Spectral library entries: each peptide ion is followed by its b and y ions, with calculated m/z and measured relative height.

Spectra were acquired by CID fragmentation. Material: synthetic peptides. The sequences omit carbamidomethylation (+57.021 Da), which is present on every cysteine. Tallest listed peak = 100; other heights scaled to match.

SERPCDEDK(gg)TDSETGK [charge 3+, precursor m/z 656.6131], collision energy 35
{204.134, 4%} = y2,
{217.082, 2%} = b2,
{261.132, 1%} = y5++,
{305.182, 18%} = y3,
{373.183, 30%} = b3,
{434.225, 4%} = y4,
{437.672, 4%} = b7++,
{470.236, 2%} = b4,
{490.238, 44%} = y8++,
{495.185, 4%} = b8++,
{521.257, 35%} = y5,
{547.752, 12%} = y9++,
{612.273, 45%} = y10++,
{616.254, 33%} = b9++,
{630.266, 12%} = b5,
{636.284, 50%} = y6,
{666.778, 7%} = b10++,
{669.786, 2%} = y11++,
{724.291, 24%} = b11++,
{737.331, 100%} = y7,
{745.293, 56%} = b6,
{749.802, 2%} = y12++,
{767.807, 2%} = b12++,
{798.328, 23%} = y13++,
{832.329, 13%} = b13++,
{874.336, 32%} = b7,
{876.379, 7%} = y14++,
{882.852, 8%} = b14++,
{911.363, 5%} = b15++,
{979.469, 6%} = y8,
{989.363, 38%} = b8,
{1094.496, 3%} = y9

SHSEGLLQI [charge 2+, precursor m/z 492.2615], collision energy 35
{225.098, 2%} = b2,
{260.160, 16%} = y2,
{362.685, 28%} = b7++,
{373.245, 14%} = y3,
{426.714, 100%} = b8++,
{441.173, 2%} = b4,
{543.350, 1%} = y5,
{611.278, 33%} = b6,
{724.362, 43%} = b7,
{852.421, 39%} = b8

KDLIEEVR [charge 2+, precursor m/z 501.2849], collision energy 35
{175.119, 6%} = y1,
{244.129, 11%} = b2,
{274.187, 60%} = y2,
{357.213, 8%} = b3,
{403.230, 12%} = y3,
{470.297, 8%} = b4,
{532.273, 43%} = y4,
{599.340, 5%} = b5,
{645.357, 37%} = y5,
{728.383, 39%} = b6,
{758.441, 52%} = y6,
{827.451, 4%} = b7,
{873.468, 100%} = y7

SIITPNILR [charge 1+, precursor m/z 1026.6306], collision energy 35
{314.207, 5%} = b3,
{401.287, 26%} = y3,
{415.255, 19%} = b4,
{612.383, 100%} = y5,
{626.351, 12%} = b6,
{713.430, 50%} = y6,
{739.435, 33%} = b7,
{826.515, 40%} = y7,
{852.519, 17%} = b8,
{939.599, 10%} = y8

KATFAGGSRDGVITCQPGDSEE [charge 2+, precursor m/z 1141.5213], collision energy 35
{448.255, 3%} = b4,
{479.162, 3%} = y4,
{519.293, 3%} = b5,
{576.314, 2%} = b6,
{630.838, 11%} = b13++,
{633.236, 88%} = y6,
{681.362, 1%} = b14++,
{720.367, 2%} = b8,
{761.295, 10%} = y7,
{781.841, 6%} = y14++,
{825.357, 25%} = y15++,
{873.933, 16%} = b17++,
{876.469, 14%} = b9,
{882.379, 2%} = y17++,
{902.444, 7%} = b18++,
{917.897, 2%} = y18++,
{921.325, 8%} = y8,
{959.957, 100%} = b19++,
{991.496, 81%} = b10,
{1003.473, 14%} = b20++,
{1022.373, 19%} = y9,
{1041.955, 4%} = y20++,
{1048.517, 8%} = b11,
{1067.995, 81%} = b21++,
{1077.474, 50%} = y21++,
{1147.585, 6%} = b12,
{1234.526, 2%} = y11,
{1260.670, 49%} = b13,
{1291.547, 24%} = y12,
{1361.717, 10%} = b14,
{1406.574, 4%} = y13,
{1521.748, 8%} = b15,
{1562.675, 3%} = y14,
{1649.806, 60%} = b16,
{1706.729, 6%} = y16,
{1746.859, 2%} = b17,
{1763.750, 11%} = y17,
{1834.787, 3%} = y18,
{1918.908, 1%} = b19,
{1981.856, 1%} = y19

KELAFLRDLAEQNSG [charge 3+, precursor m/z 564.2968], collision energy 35
{277.114, 6%} = y3,
{371.229, 3%} = b3,
{405.173, 8%} = y4,
{429.763, 8%} = b7++,
{534.215, 11%} = y5,
{543.819, 19%} = b9++,
{579.338, 31%} = b10++,
{643.859, 47%} = b11++,
{707.888, 100%} = b12++,
{764.910, 100%} = b13++

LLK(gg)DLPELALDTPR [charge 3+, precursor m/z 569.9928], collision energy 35
{227.175, 7%} = b2,
{272.172, 7%} = y2,
{292.674, 3%} = b4++,
{301.169, 3%} = y5++,
{336.687, 5%} = y6++,
{373.219, 25%} = y3,
{393.229, 9%} = y7++,
{397.742, 5%} = b6++,
{462.263, 11%} = b7++,
{469.313, 4%} = b3,
{488.246, 100%} = y4,
{506.277, 22%} = y9++,
{518.805, 51%} = b8++,
{554.324, 64%} = b9++,
{584.340, 18%} = b4,
{601.330, 84%} = y5,
{610.866, 68%} = b10++,
{620.333, 4%} = y11++,
{668.380, 34%} = b11++,
{672.367, 41%} = y6,
{697.424, 55%} = b5,
{718.903, 19%} = b12++,
{741.402, 20%} = y12++,
{767.430, 22%} = b13++,
{785.452, 7%} = y7,
{797.944, 2%} = y13++,
{914.494, 2%} = y8,
{923.520, 13%} = b7,
{1036.604, 4%} = b8,
{1107.641, 8%} = b9

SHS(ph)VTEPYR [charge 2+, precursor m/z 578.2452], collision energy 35
{175.119, 4%} = y1,
{225.098, 72%} = b2,
{246.086, 3%} = b4++,
{338.182, 2%} = y2,
{392.097, 6%} = b3,
{435.235, 100%} = y3,
{491.165, 9%} = b4,
{534.729, 24%} = y8++,
{564.278, 28%} = y4,
{592.213, 3%} = b5,
{665.325, 71%} = y5,
{721.255, 24%} = b6,
{764.394, 59%} = y6,
{931.392, 58%} = y7,
{981.371, 3%} = b8

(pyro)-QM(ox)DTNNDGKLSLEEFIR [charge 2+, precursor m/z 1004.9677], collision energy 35
{288.203, 2%} = y2,
{374.102, 2%} = b3,
{435.271, 21%} = y3,
{475.149, 11%} = b4,
{502.193, 4%} = b9++,
{558.735, 2%} = b10++,
{564.314, 28%} = y4,
{567.830, 3%} = y9++,
{589.192, 5%} = b5,
{596.340, 8%} = y10++,
{602.251, 2%} = b11++,
{653.854, 3%} = y11++,
{658.793, 2%} = b12++,
{693.357, 34%} = y5,
{703.235, 9%} = b6,
{710.875, 12%} = y12++,
{723.314, 3%} = b13++,
{767.897, 11%} = y13++,
{787.836, 4%} = b14++,
{806.441, 35%} = y6,
{818.262, 68%} = b7,
{861.370, 9%} = b15++,
{875.284, 14%} = b8,
{875.934, 19%} = y15++,
{893.473, 100%} = y7,
{917.912, 3%} = b16++,
{949.452, 5%} = y16++,
{1006.557, 15%} = y8,
{1116.463, 17%} = b10,
{1134.652, 14%} = y9,
{1191.673, 93%} = y10,
{1203.495, 6%} = b11,
{1306.700, 19%} = y11,
{1316.579, 3%} = b12,
{1420.743, 8%} = y12,
{1445.621, 4%} = b13,
{1534.786, 4%} = y13,
{1574.664, 6%} = b14,
{1834.816, 5%} = b16

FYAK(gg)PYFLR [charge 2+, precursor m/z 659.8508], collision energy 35
{288.203, 6%} = y2,
{311.139, 11%} = b2,
{348.197, 1%} = y5++,
{382.176, 10%} = b3,
{435.271, 3%} = y3,
{442.719, 1%} = b6++,
{469.266, 11%} = y6++,
{504.785, 50%} = y7++,
{516.253, 1%} = b7++,
{586.317, 12%} = y8++,
{598.335, 7%} = y4,
{624.314, 52%} = b4,
{695.388, 100%} = y5,
{884.430, 2%} = b6,
{937.525, 18%} = y6,
{1008.562, 20%} = y7,
{1031.499, 2%} = b7,
{1144.583, 3%} = b8

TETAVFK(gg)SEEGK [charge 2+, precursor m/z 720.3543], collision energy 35
{204.134, 1%} = y2,
{231.098, 6%} = b2,
{332.145, 7%} = b3,
{333.177, 7%} = y3,
{403.182, 9%} = b4,
{462.219, 8%} = y4,
{469.733, 2%} = y7++,
{489.748, 2%} = b8++,
{502.251, 13%} = b5,
{519.267, 6%} = y8++,
{549.251, 46%} = y5,
{554.269, 2%} = b9++,
{605.309, 54%} = y10++,
{618.791, 1%} = b10++,
{649.319, 7%} = b6,
{669.830, 2%} = y11++,
{791.389, 36%} = y6,
{891.457, 21%} = b7,
{938.458, 100%} = y7,
{978.489, 5%} = b8,
{1037.526, 32%} = y8,
{1107.532, 6%} = b9,
{1108.563, 17%} = y9,
{1209.611, 14%} = y10,
{1236.574, 9%} = b10,
{1293.596, 4%} = b11

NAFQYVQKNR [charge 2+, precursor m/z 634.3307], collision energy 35
{186.087, 2%} = b2,
{289.162, 11%} = y2,
{333.156, 19%} = b3,
{404.227, 3%} = y6++,
{417.257, 15%} = y3,
{461.214, 7%} = b4,
{468.257, 10%} = y7++,
{490.253, 2%} = b8++,
{541.791, 100%} = y8++,
{545.315, 40%} = y4,
{547.275, 6%} = b9++,
{577.309, 36%} = y9++,
{624.278, 8%} = b5,
{644.384, 30%} = y5,
{723.346, 9%} = b6,
{807.447, 57%} = y6,
{851.405, 5%} = b7,
{935.506, 43%} = y7,
{979.500, 3%} = b8,
{1082.574, 14%} = y8,
{1093.542, 3%} = b9

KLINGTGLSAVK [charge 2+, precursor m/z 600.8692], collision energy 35
{242.186, 10%} = b2,
{246.181, 6%} = y2,
{317.218, 4%} = y3,
{338.205, 6%} = y7++,
{355.270, 18%} = b3,
{399.248, 2%} = b8++,
{404.250, 12%} = y4,
{469.313, 12%} = b4,
{478.282, 2%} = b10++,
{480.280, 4%} = y10++,
{517.334, 8%} = y5,
{526.335, 6%} = b5,
{527.816, 4%} = b11++,
{536.822, 6%} = y11++,
{574.356, 22%} = y6,
{627.382, 8%} = b6,
{675.404, 10%} = y7,
{684.404, 2%} = b7,
{732.425, 43%} = y8,
{797.488, 8%} = b8,
{846.468, 86%} = y9,
{884.520, 6%} = b9,
{955.557, 35%} = b10,
{959.552, 100%} = y10,
{1054.625, 47%} = b11,
{1072.636, 67%} = y11

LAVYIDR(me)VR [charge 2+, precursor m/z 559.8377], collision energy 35
{175.119, 11%} = y1,
{185.128, 12%} = b2,
{274.187, 6%} = y2,
{284.197, 13%} = b3,
{336.711, 2%} = y5++,
{418.243, 11%} = y6++,
{423.248, 1%} = b7++,
{444.304, 100%} = y3,
{447.260, 12%} = b4,
{467.777, 20%} = y7++,
{503.296, 11%} = y8++,
{672.415, 5%} = y5,
{675.371, 26%} = b6,
{835.478, 4%} = y6,
{845.488, 9%} = b7,
{934.547, 2%} = y7,
{944.556, 22%} = b8